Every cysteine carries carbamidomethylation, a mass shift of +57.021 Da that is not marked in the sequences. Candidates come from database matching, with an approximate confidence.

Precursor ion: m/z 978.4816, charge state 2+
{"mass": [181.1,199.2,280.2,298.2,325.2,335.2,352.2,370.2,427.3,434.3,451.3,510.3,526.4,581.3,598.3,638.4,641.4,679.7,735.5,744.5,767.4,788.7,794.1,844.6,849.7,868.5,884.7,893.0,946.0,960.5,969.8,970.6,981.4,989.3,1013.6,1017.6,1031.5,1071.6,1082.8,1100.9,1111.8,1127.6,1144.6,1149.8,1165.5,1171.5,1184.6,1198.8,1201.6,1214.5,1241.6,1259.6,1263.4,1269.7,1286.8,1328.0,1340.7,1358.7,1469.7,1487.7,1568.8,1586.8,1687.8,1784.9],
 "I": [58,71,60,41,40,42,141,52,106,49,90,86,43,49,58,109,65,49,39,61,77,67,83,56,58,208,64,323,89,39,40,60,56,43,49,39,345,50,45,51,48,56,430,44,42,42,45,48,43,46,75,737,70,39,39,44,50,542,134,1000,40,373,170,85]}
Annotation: b4-H2O = 352.2; b4 = 370.2; b5-H2O = 451.3; y4 = 510.3; b6-NH3 = 581.3; b6 = 598.3; y5 = 638.4; y12-H2O^2 = 735.5; y12^2 = 744.5; y6 = 767.4; y13^2 = 794.1; y14^2 = 844.6; y7 = 868.5; y15^2 = 893.0; y8-H2O = 1013.6; y8 = 1031.5; b10-NH3 = 1071.6; y9-NH3 = 1127.6; y9 = 1144.6; b11-H2O = 1171.5; y10-H2O = 1241.6; y10 = 1259.6; y11-H2O = 1340.7; y11 = 1358.7; y12-H2O = 1469.7; y12 = 1487.7; y13-H2O = 1568.8; y13 = 1586.8; y14 = 1687.8; y15 = 1784.9
Candidate sequences:
- GNPTVEVDLYTEKGMFR	0.99
Molecular formula: C86H134N22O28S; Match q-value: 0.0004; Protein match: Alpha-enolase (ENO2, A0A6J0UNW7); Location: 16-32; Species: Pogona vitticeps; Measured neutral mass: 1954.949 Da

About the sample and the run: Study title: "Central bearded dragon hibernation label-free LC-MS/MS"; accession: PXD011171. This one is from Pogona vitticeps. The digesting enzyme was trypsin. Instrument: Orbitrap Fusion Lumos. Fragment tolerance: 0.5 m/z.